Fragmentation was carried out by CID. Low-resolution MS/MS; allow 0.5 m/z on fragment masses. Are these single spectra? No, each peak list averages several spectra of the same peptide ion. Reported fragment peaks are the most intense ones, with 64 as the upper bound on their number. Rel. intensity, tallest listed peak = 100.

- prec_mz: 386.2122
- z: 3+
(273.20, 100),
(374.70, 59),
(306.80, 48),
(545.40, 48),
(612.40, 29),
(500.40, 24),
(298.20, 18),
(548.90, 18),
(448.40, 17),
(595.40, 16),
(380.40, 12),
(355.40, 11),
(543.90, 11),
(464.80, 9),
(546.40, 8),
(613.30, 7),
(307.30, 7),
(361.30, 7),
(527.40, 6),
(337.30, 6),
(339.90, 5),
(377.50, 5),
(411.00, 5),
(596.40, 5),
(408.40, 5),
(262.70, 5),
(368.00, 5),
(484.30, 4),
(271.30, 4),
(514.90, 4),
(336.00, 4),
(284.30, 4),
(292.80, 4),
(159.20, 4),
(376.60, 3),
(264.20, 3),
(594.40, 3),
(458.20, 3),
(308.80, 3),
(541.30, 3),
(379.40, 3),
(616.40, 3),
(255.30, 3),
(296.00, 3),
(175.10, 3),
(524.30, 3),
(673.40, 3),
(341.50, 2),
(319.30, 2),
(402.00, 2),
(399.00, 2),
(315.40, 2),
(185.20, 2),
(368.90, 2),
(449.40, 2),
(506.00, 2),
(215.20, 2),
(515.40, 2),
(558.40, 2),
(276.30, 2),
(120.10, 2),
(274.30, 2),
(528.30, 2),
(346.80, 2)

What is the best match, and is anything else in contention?
KAHFGAPSSVR - 0.99

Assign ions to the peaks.
175.10 (y(1)), 273.20 (y(5)²⁺), 306.80 (b(6)²⁺), 308.80 (y(6)²⁺), 319.30 (b(3)-H2O), 355.40 (b(7)²⁺), 361.30 (y(3)), 380.40 (precursor-H2O³⁺), 448.40 (y(4)), 449.40 (y(4) iso1), 484.30 (b(4)), 514.90 (y(10)²⁺), 541.30 (b(5)), 545.40 (y(5)), 546.40 (y(5) iso1), 594.40 (b(6)-H2O), 595.40 (b(6)-NH3), 596.40 (b(6)-NH3 iso1), 612.40 (b(6)), 613.30 (b(6) iso1), 616.40 (y(6)), 673.40 (y(7))

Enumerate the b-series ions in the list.
b4, b5, b6 and b7.

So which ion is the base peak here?
The signal at m/z 273.20 corresponds to y(5)²⁺, namely the last 5 residues (PSSVR), charge 2+.